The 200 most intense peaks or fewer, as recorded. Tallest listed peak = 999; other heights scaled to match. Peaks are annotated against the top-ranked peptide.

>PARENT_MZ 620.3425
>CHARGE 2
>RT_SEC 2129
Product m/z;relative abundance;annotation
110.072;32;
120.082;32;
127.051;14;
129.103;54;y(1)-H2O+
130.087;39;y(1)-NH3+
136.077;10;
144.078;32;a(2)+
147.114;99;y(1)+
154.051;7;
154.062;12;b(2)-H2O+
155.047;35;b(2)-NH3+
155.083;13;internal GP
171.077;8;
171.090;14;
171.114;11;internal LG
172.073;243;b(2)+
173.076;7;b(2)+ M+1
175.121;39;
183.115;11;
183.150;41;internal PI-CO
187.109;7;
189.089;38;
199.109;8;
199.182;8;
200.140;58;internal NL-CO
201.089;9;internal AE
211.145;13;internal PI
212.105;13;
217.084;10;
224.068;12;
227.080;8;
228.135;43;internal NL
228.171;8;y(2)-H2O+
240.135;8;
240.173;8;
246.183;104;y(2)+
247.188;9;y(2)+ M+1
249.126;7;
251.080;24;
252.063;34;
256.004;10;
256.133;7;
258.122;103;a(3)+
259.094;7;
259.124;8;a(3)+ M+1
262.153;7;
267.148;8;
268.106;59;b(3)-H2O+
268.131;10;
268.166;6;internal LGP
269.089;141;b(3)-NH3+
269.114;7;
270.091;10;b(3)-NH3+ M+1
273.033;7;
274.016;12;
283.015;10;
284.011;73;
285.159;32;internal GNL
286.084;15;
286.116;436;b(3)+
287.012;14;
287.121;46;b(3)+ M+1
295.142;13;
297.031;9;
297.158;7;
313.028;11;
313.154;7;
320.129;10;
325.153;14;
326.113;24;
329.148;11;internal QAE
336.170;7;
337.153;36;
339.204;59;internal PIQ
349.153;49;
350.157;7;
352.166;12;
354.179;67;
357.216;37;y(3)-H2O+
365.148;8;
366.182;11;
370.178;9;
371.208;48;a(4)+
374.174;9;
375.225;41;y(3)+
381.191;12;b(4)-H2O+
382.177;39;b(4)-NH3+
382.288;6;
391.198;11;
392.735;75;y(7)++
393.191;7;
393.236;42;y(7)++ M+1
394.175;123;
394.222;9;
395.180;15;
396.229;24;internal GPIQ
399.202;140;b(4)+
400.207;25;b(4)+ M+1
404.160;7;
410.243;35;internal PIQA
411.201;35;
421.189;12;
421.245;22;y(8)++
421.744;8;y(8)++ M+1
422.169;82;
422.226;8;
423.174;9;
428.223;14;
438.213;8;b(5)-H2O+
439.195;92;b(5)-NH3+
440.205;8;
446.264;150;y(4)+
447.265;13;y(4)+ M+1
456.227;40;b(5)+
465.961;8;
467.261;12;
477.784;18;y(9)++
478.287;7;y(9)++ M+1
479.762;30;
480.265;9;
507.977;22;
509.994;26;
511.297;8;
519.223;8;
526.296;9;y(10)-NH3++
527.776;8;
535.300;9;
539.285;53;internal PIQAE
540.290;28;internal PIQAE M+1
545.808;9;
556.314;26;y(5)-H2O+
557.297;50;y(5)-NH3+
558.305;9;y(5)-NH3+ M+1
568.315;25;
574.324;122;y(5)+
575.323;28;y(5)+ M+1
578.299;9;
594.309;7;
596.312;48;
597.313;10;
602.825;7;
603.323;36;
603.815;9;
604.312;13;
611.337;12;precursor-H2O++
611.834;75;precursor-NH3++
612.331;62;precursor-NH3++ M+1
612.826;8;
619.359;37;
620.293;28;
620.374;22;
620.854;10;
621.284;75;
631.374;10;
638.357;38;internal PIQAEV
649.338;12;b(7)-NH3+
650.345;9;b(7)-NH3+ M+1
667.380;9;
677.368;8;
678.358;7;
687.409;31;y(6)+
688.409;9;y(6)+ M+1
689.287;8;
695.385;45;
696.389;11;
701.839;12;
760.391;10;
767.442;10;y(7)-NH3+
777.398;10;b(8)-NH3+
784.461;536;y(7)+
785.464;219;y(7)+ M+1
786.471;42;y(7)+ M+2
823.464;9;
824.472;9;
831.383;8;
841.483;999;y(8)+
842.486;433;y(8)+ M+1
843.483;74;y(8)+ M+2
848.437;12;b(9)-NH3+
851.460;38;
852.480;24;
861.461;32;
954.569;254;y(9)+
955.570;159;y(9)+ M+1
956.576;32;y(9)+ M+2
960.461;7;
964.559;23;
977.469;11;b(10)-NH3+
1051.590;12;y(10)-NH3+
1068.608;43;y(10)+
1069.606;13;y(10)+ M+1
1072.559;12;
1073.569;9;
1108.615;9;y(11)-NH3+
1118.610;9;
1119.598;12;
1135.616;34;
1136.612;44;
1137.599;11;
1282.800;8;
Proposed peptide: NGNLGPIQAEVK
Confidence: confident, 99%
Other possibilities: -
Error: +6.9 ppm
Share of listed intensity explained: 74%
Bonds covered: 10 of 11
Source protein: BTB/POZ domain-containing protein KCTD3 (KCTD3, Q9Y597)
Position in protein: 687-698
Taxon: Homo sapiens

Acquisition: This sample is of Homo sapiens origin. Precursors were fragmented using HCD.